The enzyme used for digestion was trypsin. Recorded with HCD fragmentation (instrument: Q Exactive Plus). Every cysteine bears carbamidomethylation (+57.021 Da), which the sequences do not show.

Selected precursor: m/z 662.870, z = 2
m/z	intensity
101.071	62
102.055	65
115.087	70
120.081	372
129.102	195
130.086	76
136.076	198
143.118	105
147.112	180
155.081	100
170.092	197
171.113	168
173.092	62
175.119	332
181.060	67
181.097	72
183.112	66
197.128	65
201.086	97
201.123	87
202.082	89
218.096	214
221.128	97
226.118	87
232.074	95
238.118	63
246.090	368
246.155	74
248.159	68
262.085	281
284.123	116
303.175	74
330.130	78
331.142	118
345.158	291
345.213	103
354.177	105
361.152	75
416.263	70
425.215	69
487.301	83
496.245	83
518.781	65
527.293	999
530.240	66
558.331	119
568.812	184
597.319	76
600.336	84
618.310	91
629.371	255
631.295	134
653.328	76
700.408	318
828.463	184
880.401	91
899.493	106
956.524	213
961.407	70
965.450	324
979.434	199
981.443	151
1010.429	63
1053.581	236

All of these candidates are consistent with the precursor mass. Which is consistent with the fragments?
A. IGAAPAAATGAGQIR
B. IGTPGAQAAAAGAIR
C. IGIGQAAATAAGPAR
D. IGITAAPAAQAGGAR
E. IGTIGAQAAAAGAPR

Option: B; peptide: IGTPGAQAAAAGAIR. Matched b and y ions: 3 for A, 12 for B, 3 for C, 4 for D and 4 for E.

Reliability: confident
Assigned peaks: 101.071 = imm(Q), 143.118 = a2, 171.113 = b2, 175.119 = y1, 226.118 = internal-PGA, 354.177 = internal-PGAQ, 416.263 = y4, 425.215 = internal-PGAQA, 487.301 = y5, 518.781 = y12-NH3 2+, 527.293 = y12 2+, 558.331 = y6, 568.812 = y13-H2O 2+, 597.319 = y14-H2O 2+, 629.371 = y7, 700.408 = y8, 828.463 = y9, 899.493 = y10, 956.524 = y11, 1053.581 = y12